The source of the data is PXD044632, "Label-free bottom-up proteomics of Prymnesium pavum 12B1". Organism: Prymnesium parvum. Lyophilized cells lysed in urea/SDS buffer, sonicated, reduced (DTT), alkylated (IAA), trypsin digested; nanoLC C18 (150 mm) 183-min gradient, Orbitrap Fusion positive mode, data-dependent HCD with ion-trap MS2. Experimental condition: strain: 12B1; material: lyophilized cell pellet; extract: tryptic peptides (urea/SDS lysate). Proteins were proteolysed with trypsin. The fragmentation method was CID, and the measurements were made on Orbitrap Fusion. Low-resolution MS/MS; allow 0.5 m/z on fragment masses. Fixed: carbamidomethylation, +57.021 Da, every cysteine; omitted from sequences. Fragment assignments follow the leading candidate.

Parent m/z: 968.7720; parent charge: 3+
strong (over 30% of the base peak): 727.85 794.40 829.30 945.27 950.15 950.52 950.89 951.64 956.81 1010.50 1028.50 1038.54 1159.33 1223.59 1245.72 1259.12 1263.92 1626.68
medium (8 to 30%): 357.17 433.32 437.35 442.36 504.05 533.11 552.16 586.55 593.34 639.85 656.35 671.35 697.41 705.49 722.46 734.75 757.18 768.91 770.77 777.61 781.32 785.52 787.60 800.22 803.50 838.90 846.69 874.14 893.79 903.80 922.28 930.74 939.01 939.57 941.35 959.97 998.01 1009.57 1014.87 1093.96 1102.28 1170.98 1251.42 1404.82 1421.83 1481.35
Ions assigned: 639.85 y11^2+, 697.41 y5, 794.40 y6, 829.30 b9, 930.74 y27^3+ or y16-17^2+, 939.01 y16^2+, 1010.50 b12-18, 1028.50 b12, 1038.54 y19^2+, 1159.33 y21^2+, 1223.59 y23^2+, 1259.12 y24^2+, 1626.68 b17
Hits: {"DGSQAGANQAGAPDEEQPSSNVPLWHNK": "fairly high"}
PTMs: none
Chemical formula: C121H182N38O46
Calculated monoisotopic mass: 2903.3070 Da
Cleavages seen: 8 of 27
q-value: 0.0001
From protein: PPM-type phosphatase domain-containing protein (AB1Y20_015142, A0AB34JXN6)
Residues whose order the peaks leave open: D1-Q4, G6-A7, N8-Q9, A10-A12, P13-Q17, P18-V22, L24-K28